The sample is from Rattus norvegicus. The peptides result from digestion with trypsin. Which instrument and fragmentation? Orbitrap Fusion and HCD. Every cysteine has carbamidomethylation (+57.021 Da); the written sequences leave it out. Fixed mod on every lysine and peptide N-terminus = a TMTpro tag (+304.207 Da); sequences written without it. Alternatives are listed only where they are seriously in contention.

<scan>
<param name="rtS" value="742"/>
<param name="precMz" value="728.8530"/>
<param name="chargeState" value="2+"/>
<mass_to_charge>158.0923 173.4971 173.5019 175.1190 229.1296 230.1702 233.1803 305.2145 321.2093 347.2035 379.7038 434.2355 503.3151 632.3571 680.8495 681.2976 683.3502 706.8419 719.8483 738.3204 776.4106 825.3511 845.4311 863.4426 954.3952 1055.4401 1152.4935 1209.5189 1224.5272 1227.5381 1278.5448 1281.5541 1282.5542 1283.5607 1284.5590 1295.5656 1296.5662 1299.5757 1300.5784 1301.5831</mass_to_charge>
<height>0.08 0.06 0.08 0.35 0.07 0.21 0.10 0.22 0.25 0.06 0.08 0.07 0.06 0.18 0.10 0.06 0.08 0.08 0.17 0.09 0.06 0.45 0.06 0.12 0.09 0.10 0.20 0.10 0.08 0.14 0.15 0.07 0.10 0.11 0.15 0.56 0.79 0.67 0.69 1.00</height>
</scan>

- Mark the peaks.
  825.3511: y(8), 175.1190: y(1), 305.2145: cleaved tag, 632.3571: b(3), 719.8483: parent-18(2+), 863.4426: b(6), 1055.4401: y(10), 738.3204: y(7), 954.3952: y(9), 158.0923: y(1)-17, 434.2355: y(4), 229.1296: y(2)-17, 776.4106: b(5), 347.2035: y(3), 503.3151: b(2), 681.2976: y(6), 845.4311: b(6)-18

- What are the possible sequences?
  #1 PTESGSCSTAR, firm, 99%

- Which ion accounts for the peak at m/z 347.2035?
  That peak, m/z 347.2035, is y(3): the last 3 residues (TAR), charge 1+.

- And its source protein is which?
  WD repeat-containing protein 37 (Wdr37, A0ABK0LE87), residues 2 to 12.

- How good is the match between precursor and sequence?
  m/z calculated: 728.8547. Resulting error: -2.3 ppm.

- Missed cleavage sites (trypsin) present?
  No, none.